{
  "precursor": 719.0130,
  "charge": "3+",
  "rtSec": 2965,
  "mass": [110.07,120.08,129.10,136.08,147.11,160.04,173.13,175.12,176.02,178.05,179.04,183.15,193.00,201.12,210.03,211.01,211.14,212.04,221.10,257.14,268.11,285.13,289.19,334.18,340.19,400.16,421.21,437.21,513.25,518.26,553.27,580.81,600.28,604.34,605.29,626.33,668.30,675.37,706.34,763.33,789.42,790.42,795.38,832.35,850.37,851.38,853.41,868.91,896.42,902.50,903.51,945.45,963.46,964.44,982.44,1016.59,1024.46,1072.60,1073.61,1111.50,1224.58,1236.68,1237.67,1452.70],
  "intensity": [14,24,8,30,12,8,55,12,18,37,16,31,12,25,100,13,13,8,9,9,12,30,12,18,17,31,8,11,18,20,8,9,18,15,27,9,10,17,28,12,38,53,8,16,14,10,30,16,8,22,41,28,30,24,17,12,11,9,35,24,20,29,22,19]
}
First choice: AVEHYYSLPLEFTSGGDAAK, probability 99%
Modifications: none | Molecular formula: C98H143N23O32 | Calculated mass: 2154.0269 Da | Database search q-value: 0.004
Annotation: 110.07 -> immonium H | 120.08 -> immonium F | 129.10 -> y1-H2O | 136.08 -> immonium Y | 147.11 -> y1 | 201.12 -> y2-NH3 | 289.19 -> y3 | 340.19 -> int. PLE | 437.21 -> b4 | 518.26 -> y6 | 600.28 -> b5 | 605.29 -> y7 | 706.34 -> y8 | 763.33 -> b6 | 832.35 -> b7-H2O | 850.37 -> b7 | 853.41 -> y9 | 945.45 -> b8-H2O | 963.46 -> b8 | 964.44 -> y10-H2O | 982.44 -> y10

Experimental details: The proteins had been digested by trypsin. Acquired on Q Exactive with HCD.